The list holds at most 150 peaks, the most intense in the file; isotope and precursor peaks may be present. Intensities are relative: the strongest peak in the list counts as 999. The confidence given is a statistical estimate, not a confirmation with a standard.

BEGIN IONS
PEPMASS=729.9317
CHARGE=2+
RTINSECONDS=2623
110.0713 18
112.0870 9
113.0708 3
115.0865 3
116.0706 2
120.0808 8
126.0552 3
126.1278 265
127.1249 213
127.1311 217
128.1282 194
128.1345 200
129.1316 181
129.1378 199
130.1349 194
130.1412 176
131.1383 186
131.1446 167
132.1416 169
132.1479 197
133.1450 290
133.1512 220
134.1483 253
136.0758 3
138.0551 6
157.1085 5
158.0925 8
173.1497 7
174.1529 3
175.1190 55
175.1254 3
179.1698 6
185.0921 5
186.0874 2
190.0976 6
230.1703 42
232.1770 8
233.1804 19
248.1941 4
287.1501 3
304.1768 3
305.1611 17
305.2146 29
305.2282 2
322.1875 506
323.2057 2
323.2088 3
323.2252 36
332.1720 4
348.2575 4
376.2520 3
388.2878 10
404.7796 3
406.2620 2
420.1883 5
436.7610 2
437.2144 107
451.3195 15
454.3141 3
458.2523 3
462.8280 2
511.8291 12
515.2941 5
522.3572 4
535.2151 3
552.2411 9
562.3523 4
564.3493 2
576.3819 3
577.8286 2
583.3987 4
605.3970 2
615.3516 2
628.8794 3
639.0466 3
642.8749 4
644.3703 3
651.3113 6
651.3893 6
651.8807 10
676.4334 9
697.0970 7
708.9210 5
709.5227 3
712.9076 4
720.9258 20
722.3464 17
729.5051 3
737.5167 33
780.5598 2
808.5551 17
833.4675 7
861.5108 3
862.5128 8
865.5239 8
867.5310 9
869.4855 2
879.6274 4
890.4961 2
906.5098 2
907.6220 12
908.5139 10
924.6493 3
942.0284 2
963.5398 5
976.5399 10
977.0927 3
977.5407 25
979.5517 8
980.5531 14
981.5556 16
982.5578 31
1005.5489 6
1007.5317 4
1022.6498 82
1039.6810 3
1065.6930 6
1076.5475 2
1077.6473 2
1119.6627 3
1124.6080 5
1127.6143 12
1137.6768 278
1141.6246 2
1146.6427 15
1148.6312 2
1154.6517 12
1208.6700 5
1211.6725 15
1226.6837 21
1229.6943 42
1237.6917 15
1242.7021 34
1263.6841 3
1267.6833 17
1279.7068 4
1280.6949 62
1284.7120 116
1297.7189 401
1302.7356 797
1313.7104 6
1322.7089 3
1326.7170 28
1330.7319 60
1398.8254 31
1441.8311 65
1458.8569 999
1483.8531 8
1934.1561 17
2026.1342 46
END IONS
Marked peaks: 175.1190 y(1), 322.1875 y(2), 437.2144 y(3), 552.2411 y(4), 651.3113 y(5), 722.3464 y(6), 737.5167 b(1), 808.5551 b(2), 907.6220 b(3), 1022.6498 b(4), 511.8291 b(4)++, 1137.6768 b(5), 642.8749 b(6)++, 157.1085 y(1)-H2O, 158.0925 y(1)-NH3, 304.1768 y(2)-H2O, 305.1611 y(2)-NH3, 420.1883 y(3)-NH3, 535.2151 y(4)-NH3, 1119.6627 b(5)-H2O, 709.5227 a(1), 780.5598 a(2), 879.6274 a(3), 720.9258 prec-H2O++, 1458.8569 prec, 112.0870 imm R-NH3, 120.0808 imm F, 305.2146 cleaved tag, 126.1278 tag reporter, 127.1249 tag reporter, 127.1311 tag reporter, 128.1282 tag reporter, 128.1345 tag reporter, 129.1316 tag reporter, 129.1378 tag reporter, 130.1349 tag reporter, 130.1412 tag reporter, 131.1383 tag reporter, 131.1446 tag reporter, 132.1416 tag reporter, 132.1479 tag reporter, 133.1450 tag reporter, 133.1512 tag reporter, 134.1483 tag reporter
ID: (+304.21)-K(+304.21)AVDDFR
Match probability: 0.99
Elemental formula: C53[13C]14H109N13[15N]4O18
Intensity explained: 70%
Backbone bonds with an ion: 6 of 6
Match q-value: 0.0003

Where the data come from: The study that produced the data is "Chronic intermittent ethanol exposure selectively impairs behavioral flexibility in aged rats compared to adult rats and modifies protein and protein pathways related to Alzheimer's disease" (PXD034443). Material from Rattus norvegicus was analysed. Experimental condition: material: hippocampus; time: young adult (8 weeks old at start); tmt mix: ethanol gavage and water gavage rats; fraction: 5. The proteins underwent trypsin digestion. The peptides were measured on Q Exactive HF.